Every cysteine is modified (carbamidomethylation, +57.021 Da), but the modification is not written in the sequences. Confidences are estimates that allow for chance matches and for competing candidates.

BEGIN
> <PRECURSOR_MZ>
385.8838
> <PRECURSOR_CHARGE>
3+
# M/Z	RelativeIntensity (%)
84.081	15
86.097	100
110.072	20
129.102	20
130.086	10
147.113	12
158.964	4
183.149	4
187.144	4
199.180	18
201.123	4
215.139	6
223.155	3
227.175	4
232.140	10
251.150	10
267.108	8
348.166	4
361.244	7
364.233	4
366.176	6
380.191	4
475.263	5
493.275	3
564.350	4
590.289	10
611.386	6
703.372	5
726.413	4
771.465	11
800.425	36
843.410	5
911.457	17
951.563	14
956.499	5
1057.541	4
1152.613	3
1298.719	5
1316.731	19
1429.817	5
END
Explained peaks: 84.081 [imm. K-NH3] | 86.097 [imm. L/I] | 199.180 [a2] | 227.175 [b2] | 232.140 [y2] | 475.263 [y4] | 590.289 [y5] | 703.372 [y6] | 800.425 [y7] | 911.457 [y8-H2O]
Sequence: LLEPIDKDGR (prob. 99%)
Formula: C50H86N14O17; Precursor mass error: +0.0 ppm; Matched intensity: 50%; Bonds covered: 6 of 9; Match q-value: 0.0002; Protein match: Putative subtilase family protein (NCAV_0189, A0A2K5AP55); Residues: 483-492; Protein's organism: Candidatus Nitrosocaldus; Precursor neutral mass: 1154.630 Da; Residues whose order the peaks leave open: K7-D8, G9-R10

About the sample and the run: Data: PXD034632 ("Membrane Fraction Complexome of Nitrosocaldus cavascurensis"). Taxon: Candidatus Nitrosocaldus cavascurensis. The sample: material: cell membrane fraction; medium: freshwater medium with 1 mM ammonium chloride and 1 mM pyruvate; setting: bioreactor batch culture at 68 °C, pH 7.0; extract: n-dodecyl-beta-D-maltoside solubilized membrane proteins, blue-native PAGE gel bands. Digestion: trypsin. Instrument: Q Exactive HF. Processing: isotope clusters collapsed and converted to charge 1; other peaks left as measured.